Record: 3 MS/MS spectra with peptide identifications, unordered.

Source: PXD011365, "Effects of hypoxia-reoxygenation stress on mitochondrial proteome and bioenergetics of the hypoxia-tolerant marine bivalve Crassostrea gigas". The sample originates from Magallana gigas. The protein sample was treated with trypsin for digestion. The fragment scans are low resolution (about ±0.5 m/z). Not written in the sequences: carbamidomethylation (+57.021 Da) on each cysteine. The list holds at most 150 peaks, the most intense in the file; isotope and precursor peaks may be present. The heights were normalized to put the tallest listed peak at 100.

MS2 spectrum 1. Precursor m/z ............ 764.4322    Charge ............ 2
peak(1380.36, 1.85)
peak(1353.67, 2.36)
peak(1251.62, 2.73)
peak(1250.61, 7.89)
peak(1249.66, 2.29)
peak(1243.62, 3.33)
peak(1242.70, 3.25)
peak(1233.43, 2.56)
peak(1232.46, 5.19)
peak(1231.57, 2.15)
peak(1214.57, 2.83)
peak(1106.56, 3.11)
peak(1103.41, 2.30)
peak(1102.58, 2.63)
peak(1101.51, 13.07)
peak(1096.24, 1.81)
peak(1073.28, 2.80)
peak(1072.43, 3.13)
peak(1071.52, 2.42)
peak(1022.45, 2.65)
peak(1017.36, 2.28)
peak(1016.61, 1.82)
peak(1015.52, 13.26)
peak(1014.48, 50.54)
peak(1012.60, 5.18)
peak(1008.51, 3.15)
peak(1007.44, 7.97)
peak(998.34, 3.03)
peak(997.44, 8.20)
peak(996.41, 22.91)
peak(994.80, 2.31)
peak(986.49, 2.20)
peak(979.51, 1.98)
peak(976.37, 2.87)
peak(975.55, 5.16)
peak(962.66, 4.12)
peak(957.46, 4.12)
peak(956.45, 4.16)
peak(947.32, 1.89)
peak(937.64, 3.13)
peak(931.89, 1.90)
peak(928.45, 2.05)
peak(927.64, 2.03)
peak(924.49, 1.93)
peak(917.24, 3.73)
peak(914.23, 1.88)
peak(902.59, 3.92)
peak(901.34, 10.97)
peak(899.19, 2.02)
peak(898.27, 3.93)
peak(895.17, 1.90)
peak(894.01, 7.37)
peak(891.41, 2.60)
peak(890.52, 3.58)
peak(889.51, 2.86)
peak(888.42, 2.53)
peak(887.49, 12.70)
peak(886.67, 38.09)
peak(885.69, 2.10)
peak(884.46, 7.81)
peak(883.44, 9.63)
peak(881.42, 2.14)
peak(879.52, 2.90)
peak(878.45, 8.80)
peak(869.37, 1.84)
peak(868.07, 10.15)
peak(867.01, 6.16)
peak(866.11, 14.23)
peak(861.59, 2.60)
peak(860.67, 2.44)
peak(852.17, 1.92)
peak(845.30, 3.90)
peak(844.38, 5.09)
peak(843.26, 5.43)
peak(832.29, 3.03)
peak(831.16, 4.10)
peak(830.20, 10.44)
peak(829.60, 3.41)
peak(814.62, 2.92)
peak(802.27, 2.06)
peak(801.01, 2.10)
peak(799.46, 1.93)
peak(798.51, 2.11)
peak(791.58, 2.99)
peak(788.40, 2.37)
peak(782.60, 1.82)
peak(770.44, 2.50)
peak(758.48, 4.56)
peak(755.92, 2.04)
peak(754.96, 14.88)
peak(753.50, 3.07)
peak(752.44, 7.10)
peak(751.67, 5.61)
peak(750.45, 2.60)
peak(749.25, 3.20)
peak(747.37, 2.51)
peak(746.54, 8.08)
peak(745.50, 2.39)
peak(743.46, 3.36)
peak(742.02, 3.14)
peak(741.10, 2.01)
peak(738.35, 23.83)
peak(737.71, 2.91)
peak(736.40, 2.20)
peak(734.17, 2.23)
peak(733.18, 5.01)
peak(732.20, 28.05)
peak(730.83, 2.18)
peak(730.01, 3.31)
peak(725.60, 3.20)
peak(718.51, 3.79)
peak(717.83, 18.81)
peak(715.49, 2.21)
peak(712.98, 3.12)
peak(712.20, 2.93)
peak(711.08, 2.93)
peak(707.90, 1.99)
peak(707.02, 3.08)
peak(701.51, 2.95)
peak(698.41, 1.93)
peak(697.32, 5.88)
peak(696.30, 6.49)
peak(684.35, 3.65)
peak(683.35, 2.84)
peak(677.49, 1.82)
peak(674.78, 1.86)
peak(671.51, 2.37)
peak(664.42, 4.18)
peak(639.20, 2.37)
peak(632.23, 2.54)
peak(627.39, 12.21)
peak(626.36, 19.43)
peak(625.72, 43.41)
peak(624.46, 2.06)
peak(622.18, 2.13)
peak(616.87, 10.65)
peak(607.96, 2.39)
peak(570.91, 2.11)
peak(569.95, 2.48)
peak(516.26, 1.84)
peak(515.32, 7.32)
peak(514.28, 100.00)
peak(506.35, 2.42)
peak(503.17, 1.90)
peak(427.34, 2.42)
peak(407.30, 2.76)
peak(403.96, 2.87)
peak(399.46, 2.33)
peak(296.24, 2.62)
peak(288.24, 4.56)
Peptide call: LSLISQQMIPELR
Estimated probability: 99%
PTMs: none
Explained intensity: 35%
Bond coverage: 8 of 12
Observed mass: 1526.850 Da
Fragment matches: y2 (288.24), b3-H2O (296.24), b4 (427.34), y4 or b5 (514.28), y5 (627.39), b7-H2O (752.44), b7-H2O+i (753.50), b7 (770.44), b8-H2O (883.44), y7 (886.67), y7+i (887.49), b8 (901.34), b9-H2O or y8-H2O (996.41), y8 (1014.48), y8+i (1015.52), y9 (1101.51), y9+i (1102.58), y10 (1214.57), b12 (1353.67)

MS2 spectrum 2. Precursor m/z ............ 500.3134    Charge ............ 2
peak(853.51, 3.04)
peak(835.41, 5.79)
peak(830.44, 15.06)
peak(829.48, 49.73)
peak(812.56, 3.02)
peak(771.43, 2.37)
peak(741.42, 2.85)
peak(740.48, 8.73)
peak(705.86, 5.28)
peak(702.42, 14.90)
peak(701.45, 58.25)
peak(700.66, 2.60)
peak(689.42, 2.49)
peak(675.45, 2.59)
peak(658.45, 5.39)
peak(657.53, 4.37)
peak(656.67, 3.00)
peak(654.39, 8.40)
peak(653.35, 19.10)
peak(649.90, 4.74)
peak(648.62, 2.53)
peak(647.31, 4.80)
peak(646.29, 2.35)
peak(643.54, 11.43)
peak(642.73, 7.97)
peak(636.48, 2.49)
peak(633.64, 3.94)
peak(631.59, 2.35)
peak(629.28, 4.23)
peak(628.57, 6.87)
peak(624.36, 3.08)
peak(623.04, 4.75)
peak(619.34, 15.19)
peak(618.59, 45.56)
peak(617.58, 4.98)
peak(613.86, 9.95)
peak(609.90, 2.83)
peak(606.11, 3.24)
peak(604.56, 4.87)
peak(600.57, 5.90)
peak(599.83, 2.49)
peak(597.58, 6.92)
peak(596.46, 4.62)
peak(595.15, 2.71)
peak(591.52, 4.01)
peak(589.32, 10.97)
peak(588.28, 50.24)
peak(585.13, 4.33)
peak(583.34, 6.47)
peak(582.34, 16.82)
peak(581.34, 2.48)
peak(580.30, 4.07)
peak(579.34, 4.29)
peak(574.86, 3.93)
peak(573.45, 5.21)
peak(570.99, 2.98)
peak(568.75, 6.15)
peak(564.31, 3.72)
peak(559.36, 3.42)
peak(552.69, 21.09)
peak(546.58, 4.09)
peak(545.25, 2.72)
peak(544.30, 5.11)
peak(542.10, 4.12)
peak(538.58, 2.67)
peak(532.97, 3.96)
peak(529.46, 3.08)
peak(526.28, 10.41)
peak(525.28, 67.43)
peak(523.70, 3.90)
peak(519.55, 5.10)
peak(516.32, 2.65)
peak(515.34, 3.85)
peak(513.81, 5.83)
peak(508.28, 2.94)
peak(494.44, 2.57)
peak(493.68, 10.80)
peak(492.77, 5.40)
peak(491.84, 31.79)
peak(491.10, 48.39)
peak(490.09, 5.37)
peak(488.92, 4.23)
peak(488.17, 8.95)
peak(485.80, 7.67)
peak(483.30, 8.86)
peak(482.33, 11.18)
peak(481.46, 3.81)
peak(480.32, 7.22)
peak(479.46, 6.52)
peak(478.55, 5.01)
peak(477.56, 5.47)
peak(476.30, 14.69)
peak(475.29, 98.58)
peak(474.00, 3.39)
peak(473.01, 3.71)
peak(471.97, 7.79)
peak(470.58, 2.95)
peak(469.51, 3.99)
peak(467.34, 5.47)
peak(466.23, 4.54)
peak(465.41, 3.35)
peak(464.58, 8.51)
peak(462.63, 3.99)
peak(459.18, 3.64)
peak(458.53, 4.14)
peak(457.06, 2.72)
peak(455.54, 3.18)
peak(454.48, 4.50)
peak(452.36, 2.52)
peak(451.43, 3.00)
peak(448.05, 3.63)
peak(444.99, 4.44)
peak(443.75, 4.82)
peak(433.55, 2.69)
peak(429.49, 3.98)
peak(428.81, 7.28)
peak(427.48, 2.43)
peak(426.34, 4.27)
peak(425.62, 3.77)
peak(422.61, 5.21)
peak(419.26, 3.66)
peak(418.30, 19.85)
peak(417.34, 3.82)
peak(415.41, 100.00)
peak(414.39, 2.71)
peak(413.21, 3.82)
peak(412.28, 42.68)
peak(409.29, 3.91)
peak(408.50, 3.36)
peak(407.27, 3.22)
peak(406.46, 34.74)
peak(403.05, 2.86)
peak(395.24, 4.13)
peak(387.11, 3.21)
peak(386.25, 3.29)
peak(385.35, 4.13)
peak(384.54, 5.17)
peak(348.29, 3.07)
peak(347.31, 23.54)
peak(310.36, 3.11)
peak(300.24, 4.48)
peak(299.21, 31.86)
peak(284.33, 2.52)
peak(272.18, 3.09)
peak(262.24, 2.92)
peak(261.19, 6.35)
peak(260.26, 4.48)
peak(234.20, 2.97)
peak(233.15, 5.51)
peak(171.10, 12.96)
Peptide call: AVQLIGASLK
Estimated probability: 99%
PTMs: none
Explained intensity: 53%
Bond coverage: 8 of 9
Observed mass: 998.612 Da
Fragment matches: b2 (171.10), y2 (260.26), b3 (299.21), y3 (347.31), b4-NH3 (395.24), b4 (412.28), b4+i (413.21), y8^2 (415.41), y4 (418.30), y4+i (419.26), y5 (475.29), y5+i (476.30), prec-H2O^2 (491.10), b5-NH3 (508.28), b5 (525.28), b5+i (526.28), b6-H2O (564.31), b6 (582.34), b6+i (583.34), y6 (588.28), y6+i (589.32), b7 (653.35), b7+i (654.39), y7 (701.45), y7+i (702.42), b8 (740.48), b8+i (741.42), y8 (829.48), y8+i (830.44), b9 (853.51)

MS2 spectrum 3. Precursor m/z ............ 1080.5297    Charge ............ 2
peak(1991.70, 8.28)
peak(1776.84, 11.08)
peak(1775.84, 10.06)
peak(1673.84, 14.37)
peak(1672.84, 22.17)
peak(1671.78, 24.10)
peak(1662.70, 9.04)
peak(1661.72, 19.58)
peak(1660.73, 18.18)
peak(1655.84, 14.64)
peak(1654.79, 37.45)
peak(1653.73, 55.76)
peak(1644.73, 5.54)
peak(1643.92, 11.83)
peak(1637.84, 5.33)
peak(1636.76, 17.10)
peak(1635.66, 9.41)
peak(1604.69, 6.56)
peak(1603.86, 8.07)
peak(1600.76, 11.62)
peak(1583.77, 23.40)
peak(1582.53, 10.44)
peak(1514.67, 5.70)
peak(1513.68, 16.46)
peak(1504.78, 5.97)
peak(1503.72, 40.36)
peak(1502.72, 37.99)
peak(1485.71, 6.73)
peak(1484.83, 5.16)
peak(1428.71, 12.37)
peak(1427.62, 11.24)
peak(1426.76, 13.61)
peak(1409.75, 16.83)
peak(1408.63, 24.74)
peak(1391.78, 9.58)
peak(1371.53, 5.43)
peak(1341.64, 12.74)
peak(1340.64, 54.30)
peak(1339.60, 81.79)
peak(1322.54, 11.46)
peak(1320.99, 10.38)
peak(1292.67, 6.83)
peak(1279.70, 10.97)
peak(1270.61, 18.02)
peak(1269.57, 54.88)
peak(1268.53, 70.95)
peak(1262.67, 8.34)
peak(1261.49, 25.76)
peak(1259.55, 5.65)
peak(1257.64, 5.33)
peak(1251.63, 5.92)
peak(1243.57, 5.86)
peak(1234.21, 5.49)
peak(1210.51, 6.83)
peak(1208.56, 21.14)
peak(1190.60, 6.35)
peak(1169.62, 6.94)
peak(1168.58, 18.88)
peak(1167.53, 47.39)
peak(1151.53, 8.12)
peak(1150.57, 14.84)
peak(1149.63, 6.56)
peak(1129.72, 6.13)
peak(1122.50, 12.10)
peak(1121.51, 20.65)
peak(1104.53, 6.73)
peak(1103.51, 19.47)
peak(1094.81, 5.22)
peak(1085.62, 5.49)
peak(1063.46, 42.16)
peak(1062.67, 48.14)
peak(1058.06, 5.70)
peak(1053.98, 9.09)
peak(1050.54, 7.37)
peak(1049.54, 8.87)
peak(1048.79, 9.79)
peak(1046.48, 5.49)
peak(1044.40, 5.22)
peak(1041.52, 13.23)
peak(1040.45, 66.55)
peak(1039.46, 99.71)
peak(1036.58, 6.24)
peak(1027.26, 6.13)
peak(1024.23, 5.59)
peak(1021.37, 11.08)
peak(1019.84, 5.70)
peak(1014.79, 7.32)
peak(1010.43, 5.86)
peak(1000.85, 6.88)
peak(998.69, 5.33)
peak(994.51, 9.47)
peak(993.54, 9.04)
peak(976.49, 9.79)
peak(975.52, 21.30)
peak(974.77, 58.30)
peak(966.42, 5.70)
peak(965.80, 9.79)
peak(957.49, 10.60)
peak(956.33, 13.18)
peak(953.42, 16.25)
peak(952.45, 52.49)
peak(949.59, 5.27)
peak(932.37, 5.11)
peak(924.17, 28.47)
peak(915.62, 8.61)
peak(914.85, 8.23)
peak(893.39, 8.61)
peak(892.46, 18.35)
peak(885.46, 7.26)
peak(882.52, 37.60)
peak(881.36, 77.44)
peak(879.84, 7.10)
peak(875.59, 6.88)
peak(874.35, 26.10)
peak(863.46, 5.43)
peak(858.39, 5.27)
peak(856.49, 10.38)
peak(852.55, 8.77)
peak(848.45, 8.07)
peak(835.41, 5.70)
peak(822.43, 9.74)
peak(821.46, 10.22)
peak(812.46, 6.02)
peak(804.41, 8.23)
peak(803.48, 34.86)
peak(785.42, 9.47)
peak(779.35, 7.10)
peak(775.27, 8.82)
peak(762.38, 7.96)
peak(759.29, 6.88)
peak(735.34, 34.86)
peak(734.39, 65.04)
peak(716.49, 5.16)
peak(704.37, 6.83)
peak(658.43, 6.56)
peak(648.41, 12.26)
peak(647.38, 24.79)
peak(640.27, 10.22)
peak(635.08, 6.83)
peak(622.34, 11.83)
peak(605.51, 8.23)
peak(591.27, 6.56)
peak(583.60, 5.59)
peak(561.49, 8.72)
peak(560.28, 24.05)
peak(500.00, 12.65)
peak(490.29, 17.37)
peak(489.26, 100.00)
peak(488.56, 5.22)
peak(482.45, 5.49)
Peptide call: LVTADGTYATQSAFSSAPSSAK
Estimated probability: 99%
PTMs: none
Explained intensity: 67%
Bond coverage: 16 of 21
Observed mass: 2159.045 Da
Fragment matches: y5 (489.26), y5+i (490.29), y6 (560.28), b7-H2O (640.27), y7 (647.38), y7+i (648.41), b7 (658.43), y8 (734.39), y8+i (735.34), b8 (821.46), y9-H2O (863.46), b9-H2O (874.35), y9 (881.36), y9+i (882.52), b9 (892.46), b9+i (893.39), y19^2 (924.17), y10 (952.45), y10+i (953.42), y20^2 (974.77), b10-H2O (975.52), b10-H2O+i (976.49), b10 (993.54), y11 (1039.46), y11+i (1040.45), b11-H2O (1103.51), b11 (1121.51), b11+i (1122.50), y12-H2O (1149.63), y12 (1167.53), y12+i (1168.58), b12-H2O (1190.60), b12 (1208.56), b13-H2O (1261.49), b13-H2O+i (1262.67), y13 (1268.53), y13+i (1269.57), b13 (1279.70), y14 (1339.60), y14+i (1340.64), b14-H2O (1408.63), b14-H2O+i (1409.75), b14 (1426.76), b14+i (1427.62), y15 (1502.72), y15+i (1503.72), b15 (1513.68), b15+i (1514.67), b16-NH3 (1583.77), b16 (1600.76), y16 (1603.86), y16+i (1604.69), b17-H2O (1653.73), b17-H2O+i (1654.79), y17 (1660.73), y17+i (1661.72), b17 (1671.78), b17+i (1672.84), y18 (1775.84), y18+i (1776.84)